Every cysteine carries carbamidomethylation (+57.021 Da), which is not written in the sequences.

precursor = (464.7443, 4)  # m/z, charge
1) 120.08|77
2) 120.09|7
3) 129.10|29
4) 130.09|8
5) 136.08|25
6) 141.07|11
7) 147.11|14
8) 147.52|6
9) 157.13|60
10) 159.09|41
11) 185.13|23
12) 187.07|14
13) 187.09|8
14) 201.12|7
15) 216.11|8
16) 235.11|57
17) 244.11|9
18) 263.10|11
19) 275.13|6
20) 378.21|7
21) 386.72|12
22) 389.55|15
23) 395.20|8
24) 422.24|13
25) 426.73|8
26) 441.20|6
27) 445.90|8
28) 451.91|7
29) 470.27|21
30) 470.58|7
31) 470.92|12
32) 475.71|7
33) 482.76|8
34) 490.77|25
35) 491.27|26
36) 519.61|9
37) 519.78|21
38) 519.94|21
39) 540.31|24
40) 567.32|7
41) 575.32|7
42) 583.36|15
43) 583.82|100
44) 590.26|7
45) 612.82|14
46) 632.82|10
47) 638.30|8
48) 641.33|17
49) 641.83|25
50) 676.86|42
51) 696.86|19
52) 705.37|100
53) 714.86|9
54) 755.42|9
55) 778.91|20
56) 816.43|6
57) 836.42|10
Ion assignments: 147.11 y1; 386.72 y6 2+; 422.24 y7 2+; 490.77 y8 2+; 540.31 y9 2+; 583.82 y10 2+; 389.55 y10 3+; 676.86 y11 2+; 705.37 y12 2+; 470.58 y12 3+; 778.91 y13 2+; 519.61 y13 3+; 836.42 y14 2+; 185.13 b2; 129.10 y1-H2O; 130.09 y1-NH3; 755.42 y6-NH3; 575.32 y10-NH3 2+; 696.86 y12-NH3 2+; 157.13 a2; 187.07 int. AD; 216.11 int. GW-CO; 235.11 int. DF-CO; 244.11 int. GW; 263.10 int. DF; 395.20 int. SVHA; 120.08 imm F; 159.09 imm W; 470.92 y12 3+ iso1; 491.27 y8 2+ iso1
First choice: LADFGWSVHAPSERRK
Assignment confidence: 99%
Modifications: none | Elemental formula: C83H126N26O23 | Theoretical neutral mass: 1854.9489 Da | Error: -0.4 ppm | Matched intensity: 73% | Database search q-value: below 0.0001 | Protein match: Aurora kinase (LOC113499204, A0A7E5W4E2) | Species: Trichoplusia ni | Measured neutral mass: 1854.948 Da

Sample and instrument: Organism(s): Trichoplusia ni. Proteolysis was carried out with trypsin. Fragmentation was carried out by HCD, with Orbitrap Exploris 480 as the instrument.